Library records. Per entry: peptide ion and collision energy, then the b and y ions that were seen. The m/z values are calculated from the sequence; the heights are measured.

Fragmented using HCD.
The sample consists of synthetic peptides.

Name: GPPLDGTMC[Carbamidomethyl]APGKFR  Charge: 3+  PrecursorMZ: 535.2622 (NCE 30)
155.081 <0.250>[b2] 175.119 <0.030>[y1] 252.134 <0.060>[b3] 302.682 <0.050>[y5(2+)] 322.187 <0.030>[y2] 418.216 <0.010>[y7(2+)] 480.245 <0.020>[b5] 483.736 <0.020>[y8(2+)] 507.304 <0.020>[y4] 534.260 <0.020>[y9(2+)]
562.771 <0.120>[y10(2+)] 604.357 <0.260>[y5] 620.284 <0.180>[y11(2+)] 638.314 <0.020>[b7] 675.394 <0.100>[y6] 676.826 <0.150>[y12(2+)] 725.352 <1.000>[y13(2+)] 835.424 <0.150>[y7] 966.465 <0.090>[y8] 1067.512 <0.030>[y9]
1124.534 <0.070>[y10] 1239.561 <0.120>[y11] 1352.645 <0.020>[y12]

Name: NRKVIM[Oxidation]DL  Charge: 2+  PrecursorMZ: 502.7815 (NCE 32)
132.102 <0.311>[y1] 247.129 <0.400>[y2] 271.151 <0.133>[b2] 306.203 <0.111>[b5(2+)] 379.721 <0.200>[b6(2+)] 394.164 <0.378>[y3] 399.246 <0.244>[b3] 437.234 <0.911>[b7(2+)] 498.315 <0.689>[b4] 507.248 <0.089>[y4]
611.399 <1.000>[b5] 734.412 <0.044>[y6] 758.434 <0.200>[b6] 873.461 <0.133>[b7]

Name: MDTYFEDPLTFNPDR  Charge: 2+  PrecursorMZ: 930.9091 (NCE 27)
175.119 <0.090>[y1] 247.075 <0.170>[b2] 348.122 <0.290>[b3] 387.199 <0.250>[y3] 480.251 <0.030>[y8(2+)] 501.242 <0.250>[y4] 511.186 <0.090>[b4] 648.310 <0.140>[y5] 658.254 <0.080>[b5] 749.358 <0.190>[y6]
787.297 <0.040>[b6] 807.875 <0.020>[y13(2+)] 862.442 <0.050>[y7] 902.324 <0.080>[b7] 959.495 <1.000>[y8] 1074.521 <0.430>[y9] 1203.564 <0.440>[y10] 1213.508 <0.030>[b10] 1350.632 <0.440>[y11] 1360.577 <0.020>[b11]
1513.696 <0.060>[y12] 1614.743 <0.030>[y13]

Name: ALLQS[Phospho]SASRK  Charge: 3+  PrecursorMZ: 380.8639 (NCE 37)
147.113 <0.140>[y1] 185.128 <0.410>[b2] 231.145 <0.050>[y4(2+)] 274.661 <0.030>[y5(2+)] 303.214 <0.100>[y2] 390.246 <0.610>[y3] 461.283 <0.550>[y4] 478.732 <0.020>[y8(2+)] 548.315 <1.000>[y5] 715.313 <0.090>[y6]

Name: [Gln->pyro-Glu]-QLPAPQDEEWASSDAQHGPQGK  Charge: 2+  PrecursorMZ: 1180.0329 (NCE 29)
204.134 <0.050>[y2] 322.176 <0.150>[b3] 393.213 <0.070>[b4] 429.246 <0.100>[y4] 486.267 <0.280>[y5] 490.266 <0.010>[b5] 618.325 <0.030>[b6] 623.326 <0.180>[y6] 684.818 <0.010>[y13(2+)] 751.385 <0.040>[y7]
813.861 <0.040>[y15(2+)] 822.422 <0.150>[y8] 862.394 <0.040>[b8] 871.374 <0.050>[y16(2+)] 935.404 <0.010>[y17(2+)] 937.449 <0.060>[y9] 965.914 <0.020>[b18(2+)] 983.930 <1.000>[y18(2+)] 991.437 <0.040>[b9] 1019.448 <0.020>[y19(2+)]
1024.481 <0.140>[y10] 1067.975 <0.350>[y20(2+)] 1111.513 <0.300>[y11] 1177.516 <0.030>[b10] 1182.550 <0.320>[y12] 1248.553 <0.040>[b11] 1368.629 <0.190>[y13] 1497.672 <0.080>[y14] 1626.714 <0.060>[y15] 1741.741 <0.060>[y16]
1873.799 <0.010>[b17] 1966.853 <0.030>[y18]

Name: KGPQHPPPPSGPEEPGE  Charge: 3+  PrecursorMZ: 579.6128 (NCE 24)
148.060 <0.040>[y1] 205.082 <0.030>[y2] 302.135 <0.590>[y3] 431.177 <0.010>[y4] 540.783 <0.030>[b11(2+)] 548.294 <0.070>[b5] 653.831 <0.130>[b13(2+)] 718.352 <1.000>[b14(2+)] 795.389 <0.050>[b16(2+)]

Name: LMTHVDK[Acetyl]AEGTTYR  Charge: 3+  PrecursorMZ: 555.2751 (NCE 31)
175.119 <0.100>[y1] 245.132 <0.050>[b2] 270.642 <0.010>[y4(2+)] 338.182 <0.200>[y2] 434.223 <0.170>[b7(2+)] 439.230 <0.180>[y3] 469.742 <0.050>[b8(2+)] 483.238 <0.070>[b4] 540.278 <0.180>[y4] 582.307 <0.160>[b5]
597.299 <1.000>[y5] 659.823 <0.100>[y11(2+)] 697.334 <0.170>[b6] 710.347 <0.160>[y12(2+)] 726.342 <0.610>[y6] 775.867 <0.100>[y13(2+)] 797.379 <0.230>[y7] 867.439 <0.300>[b7] 938.476 <0.210>[b8] 967.484 <0.050>[y8]
1082.511 <0.100>[y9] 1181.580 <0.100>[y10]

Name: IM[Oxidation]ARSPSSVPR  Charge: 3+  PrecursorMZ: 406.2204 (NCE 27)
175.119 <0.040>[y1] 261.127 <0.030>[b2] 272.172 <0.110>[y2] 321.682 <0.020>[y6(2+)] 371.240 <0.020>[y3] 380.195 <0.020>[b7(2+)] 443.249 <0.020>[y8(2+)] 458.272 <0.100>[y4] 478.767 <0.680>[y9(2+)] 545.304 <0.070>[y5]
552.285 <1.000>[y10(2+)] 575.297 <0.020>[b5] 642.357 <0.030>[y6] 729.389 <0.020>[y7] 846.414 <0.020>[b8]

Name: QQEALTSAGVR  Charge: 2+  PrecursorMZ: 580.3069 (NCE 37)
175.119 <0.230>[y1] 257.124 <0.080>[b2] 274.187 <0.020>[y2] 331.209 <0.100>[y3] 386.167 <0.030>[b3] 402.246 <0.120>[y4] 489.278 <0.390>[y5] 590.326 <1.000>[y6] 703.410 <0.590>[y7] 774.447 <0.560>[y8]
903.489 <0.680>[y9] 1031.548 <0.040>[y10]

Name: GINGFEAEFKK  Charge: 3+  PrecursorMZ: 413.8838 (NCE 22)
147.113 <0.060>[y1] 171.113 <0.250>[b2] 275.208 <0.020>[y2] 285.156 <0.010>[b3] 311.682 <0.020>[y5(2+)] 376.203 <0.020>[y6(2+)] 422.276 <0.050>[y3] 449.737 <0.100>[y7(2+)] 478.248 <0.320>[y8(2+)] 535.269 <1.000>[y9(2+)]
551.319 <0.060>[y4] 622.356 <0.140>[y5] 751.398 <0.160>[y6] 898.467 <0.040>[y7] 955.488 <0.020>[y8]

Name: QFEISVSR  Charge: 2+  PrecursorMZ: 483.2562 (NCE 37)
175.119 <0.230>[y1] 262.151 <0.180>[y2] 276.134 <0.040>[b2] 361.219 <0.140>[y3] 405.177 <0.030>[b3] 448.251 <1.000>[y4] 561.336 <0.580>[y5] 690.378 <0.650>[y6] 837.446 <0.130>[y7]

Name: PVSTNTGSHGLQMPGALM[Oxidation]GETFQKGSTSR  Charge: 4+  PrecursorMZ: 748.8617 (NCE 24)
197.128 <0.375>[b2] 284.160 <0.062>[b3] 469.720 <0.062>[b10(2+)] 561.610 <0.188>[y16(3+)] 590.291 <0.375>[b12(2+)] 655.812 <0.188>[b13(2+)] 729.356 <0.062>[y13(2+)] 732.849 <0.250>[b15(2+)] 744.352 <0.188>[b8] 841.912 <0.688>[y16(2+)]
870.080 <0.062>[y25(3+)] 903.762 <0.062>[y26(3+)] 907.432 <0.125>[y17(2+)] 932.773 <1.000>[y27(3+)] 965.796 <0.125>[y28(3+)]